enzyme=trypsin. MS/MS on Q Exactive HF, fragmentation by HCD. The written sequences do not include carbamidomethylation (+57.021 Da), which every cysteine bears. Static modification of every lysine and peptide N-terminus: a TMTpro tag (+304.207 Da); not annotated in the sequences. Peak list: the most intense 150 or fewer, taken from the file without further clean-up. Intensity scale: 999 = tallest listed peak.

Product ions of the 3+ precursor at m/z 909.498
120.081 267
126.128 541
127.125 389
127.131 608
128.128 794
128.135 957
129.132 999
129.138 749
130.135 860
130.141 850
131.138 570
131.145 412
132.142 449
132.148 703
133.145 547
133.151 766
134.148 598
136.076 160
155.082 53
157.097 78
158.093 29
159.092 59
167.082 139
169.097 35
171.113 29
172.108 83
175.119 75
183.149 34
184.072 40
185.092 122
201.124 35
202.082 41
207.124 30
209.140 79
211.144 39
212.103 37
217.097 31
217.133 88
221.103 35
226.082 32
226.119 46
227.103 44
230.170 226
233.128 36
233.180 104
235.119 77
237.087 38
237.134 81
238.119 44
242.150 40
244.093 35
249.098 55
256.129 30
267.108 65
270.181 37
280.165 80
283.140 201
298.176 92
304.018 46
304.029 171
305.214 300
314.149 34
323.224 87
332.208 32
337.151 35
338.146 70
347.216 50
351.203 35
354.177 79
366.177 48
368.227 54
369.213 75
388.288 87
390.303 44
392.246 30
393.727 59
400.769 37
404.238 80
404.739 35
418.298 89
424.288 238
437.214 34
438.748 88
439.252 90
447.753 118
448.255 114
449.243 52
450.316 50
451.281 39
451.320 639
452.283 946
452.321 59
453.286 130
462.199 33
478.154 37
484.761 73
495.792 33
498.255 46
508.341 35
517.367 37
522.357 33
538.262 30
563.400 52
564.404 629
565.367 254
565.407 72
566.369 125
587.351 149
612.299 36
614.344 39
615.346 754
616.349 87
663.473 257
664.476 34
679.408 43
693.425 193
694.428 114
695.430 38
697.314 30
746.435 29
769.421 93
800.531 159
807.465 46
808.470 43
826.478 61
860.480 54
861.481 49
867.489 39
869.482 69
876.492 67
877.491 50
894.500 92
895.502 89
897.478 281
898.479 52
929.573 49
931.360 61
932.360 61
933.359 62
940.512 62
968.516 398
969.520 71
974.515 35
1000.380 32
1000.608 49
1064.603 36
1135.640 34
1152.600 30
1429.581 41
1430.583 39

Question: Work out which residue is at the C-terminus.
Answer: Lysine [K].

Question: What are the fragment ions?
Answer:
ion	m/z
imm. F	120.081
reporter ion	126.128
reporter ion	127.125
reporter ion	127.131
reporter ion	128.128
reporter ion	128.135
reporter ion	129.132
reporter ion	129.138
reporter ion	130.135
reporter ion	130.141
reporter ion	131.138
reporter ion	131.145
reporter ion	132.142
reporter ion	132.148
reporter ion	133.145
reporter ion	133.151
reporter ion	134.148
imm. Y	136.076
internal PG	155.082
internal PS-CO	157.097
internal PS-H2O	167.082
internal AP	169.097
internal PS	185.092
internal SL	201.124
internal HV-CO	209.140
internal EN-H2O	226.082
internal HV	237.134
internal APS-H2O	238.119
internal EN	244.093
internal EH-H2O	249.098
internal APS	256.129
internal EH	267.108
internal PSL-H2O	280.165
internal PGQ	283.140
internal PSL	298.176
intact tag	305.214
internal AEH	338.146
internal PGQA	354.177
internal EHV	366.177
internal APSL	369.213
y4++	400.769
a1	424.288
internal AEHV	437.214
y1	451.320
b1	452.283
y1 iso1	452.321
b1 iso1	453.286
internal AENF	462.199
internal PSLAE	498.255
internal PGQAPS	538.262
y2	564.404
y2 iso1	565.407
a2	587.351
internal PSLAEN	612.299
b2	615.346
b2 iso1	616.349
y3	663.473
y3 iso1	664.476
b4	769.421
y4	800.531
a5	869.482
b5	897.478
b5 iso1	898.479
y5	929.573
b6	968.516
b6 iso1	969.520
y6	1000.608
b8	1152.600

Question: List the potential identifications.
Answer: FYPGQAPSLAENFAEHVLK
Confidence: 99%

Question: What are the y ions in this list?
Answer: y1, y2, y3, y4, y5 and y6.

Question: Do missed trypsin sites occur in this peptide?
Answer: It has none.

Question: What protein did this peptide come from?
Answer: Mitochondrial chaperone BCS1 (Bcs1l, A6JVV4), residues 368 to 386.

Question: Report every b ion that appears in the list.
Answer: b1, b2, b4, b5, b6 and b8.